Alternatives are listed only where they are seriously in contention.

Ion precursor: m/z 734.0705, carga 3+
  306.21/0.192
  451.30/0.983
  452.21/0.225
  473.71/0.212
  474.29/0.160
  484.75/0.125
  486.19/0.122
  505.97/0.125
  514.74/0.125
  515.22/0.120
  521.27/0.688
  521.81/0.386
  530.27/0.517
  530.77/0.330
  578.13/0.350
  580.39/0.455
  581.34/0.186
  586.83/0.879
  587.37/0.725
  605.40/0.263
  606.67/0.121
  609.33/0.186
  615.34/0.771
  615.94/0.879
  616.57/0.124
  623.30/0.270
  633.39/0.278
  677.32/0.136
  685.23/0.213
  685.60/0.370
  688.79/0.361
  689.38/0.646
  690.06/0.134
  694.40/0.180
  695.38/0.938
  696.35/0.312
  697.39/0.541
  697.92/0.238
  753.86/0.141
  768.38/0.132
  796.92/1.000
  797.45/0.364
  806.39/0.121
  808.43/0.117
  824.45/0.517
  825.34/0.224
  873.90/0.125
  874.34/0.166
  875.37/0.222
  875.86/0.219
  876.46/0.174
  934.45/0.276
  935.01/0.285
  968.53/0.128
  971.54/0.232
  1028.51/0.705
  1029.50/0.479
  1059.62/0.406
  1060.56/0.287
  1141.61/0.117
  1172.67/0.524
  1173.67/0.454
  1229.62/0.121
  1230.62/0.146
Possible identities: {"[TMTpro]-VQTPDTLIGFEDEK[TMTpro]": "almost certain, 99%"}
Molecular formula: C86[13C]14H160N18[15N]4O32; Precursor error: -1.1 ppm; Source protein: DUF8017 domain-containing protein (KY5_1024, A0A291Q358); Residues: 204-217; Precursor neutral mass: 2199.190 Da; Order not shown by the fragments: V1-T3, P4-L7
Ions assigned: 451.30: y1; 452.21: y1 13C; 514.74: y6^2; 521.27: b7-H2O^2; 530.27: b7^2; 580.39: y2; 581.34: y2 13C; 586.83: b8^2; 605.40: a3; 615.34: b9^2 or b3-H2O; 633.39: b3; 689.38: b10^2; 695.38: y3; 696.35: y3 13C; 753.86: b11^2; 806.39: y4-H2O; 824.45: y4; 825.34: y4 13C; 875.37: b13^2; 971.54: y5; 1028.51: y6; 1029.50: y6 13C; 1059.62: b7; 1060.56: b7 13C; 1141.61: y7; 1172.67: b8; 1173.67: b8 13C; 1229.62: b9

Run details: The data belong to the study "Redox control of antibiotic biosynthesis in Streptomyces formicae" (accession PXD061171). Biological source: Streptomyces formicae. Sample details: material: whole-cell biomass; medium: SFM agar; time: 5 days growth. Protease for the digest: trypsin. Fragmentation: CID; instrument: Orbitrap Eclipse. Fragments were measured at unit resolution, so match them within 0.5 m/z.